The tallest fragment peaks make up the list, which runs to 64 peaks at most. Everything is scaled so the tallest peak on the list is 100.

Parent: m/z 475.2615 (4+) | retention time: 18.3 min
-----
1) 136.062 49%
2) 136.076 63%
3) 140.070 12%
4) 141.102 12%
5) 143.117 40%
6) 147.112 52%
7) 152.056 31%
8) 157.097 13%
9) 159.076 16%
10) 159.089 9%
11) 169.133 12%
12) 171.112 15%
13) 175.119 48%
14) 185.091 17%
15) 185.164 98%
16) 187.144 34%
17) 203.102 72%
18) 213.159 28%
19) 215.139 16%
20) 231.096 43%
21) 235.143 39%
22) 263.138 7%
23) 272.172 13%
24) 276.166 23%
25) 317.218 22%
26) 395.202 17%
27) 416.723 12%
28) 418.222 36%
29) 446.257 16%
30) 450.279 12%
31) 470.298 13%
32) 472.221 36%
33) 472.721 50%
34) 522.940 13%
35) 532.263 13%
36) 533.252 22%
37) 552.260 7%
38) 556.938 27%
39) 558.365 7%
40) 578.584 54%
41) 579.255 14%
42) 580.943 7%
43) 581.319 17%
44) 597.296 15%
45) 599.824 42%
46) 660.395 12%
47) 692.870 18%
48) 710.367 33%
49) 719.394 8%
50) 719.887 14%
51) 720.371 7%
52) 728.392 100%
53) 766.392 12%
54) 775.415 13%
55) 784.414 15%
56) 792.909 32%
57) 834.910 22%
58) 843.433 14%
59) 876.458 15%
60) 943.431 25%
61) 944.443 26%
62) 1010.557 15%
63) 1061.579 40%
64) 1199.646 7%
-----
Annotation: 147.112 is y(1), 317.218 is y(3), 446.257 is y(4), 660.395 is y(6), 775.415 is y(7), 876.458 is y(8), 1061.579 is y(10), 599.824 is y(11) 2+, 692.870 is y(13) 2+, 728.392 is y(14) 2+, 792.909 is y(15) 2+, 843.433 is y(16) 2+, 213.159 is b(2), 719.394 is y(14)-H2O 2+, 719.887 is y(14)-NH3 2+, 834.910 is y(16)-NH3 2+, 185.164 is a(2), 395.202 is internal-ASVH
Best hit: VLTEASVHGKTDTLEGLK
Estimated confidence: 0.99
Competing matches: -
Mods: none | Calculated monoisotopic mass: 1897.0157 Da | Mass error: +0.7 ppm | Bond coverage: 12 of 17 | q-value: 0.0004 | Protein: DNA-directed RNA polymerase subunit beta' (rpoC, Q9AAU1) | Residues: 1327-1344 | Organism: Caulobacter vibrioides | Neutral mass: 1897.017 Da

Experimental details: Organism of origin: Caulobacter vibrioides NA1000. Conditions of this sample: strain: NA1000; material: cells; genotype: wild type; time: exponential phase; medium: PYE; extract: SCX fraction, IMAC phosphopeptide enrichment. The peptides result from digestion with trypsin. Note that the data were acquired on Q Exactive with HCD fragmentation.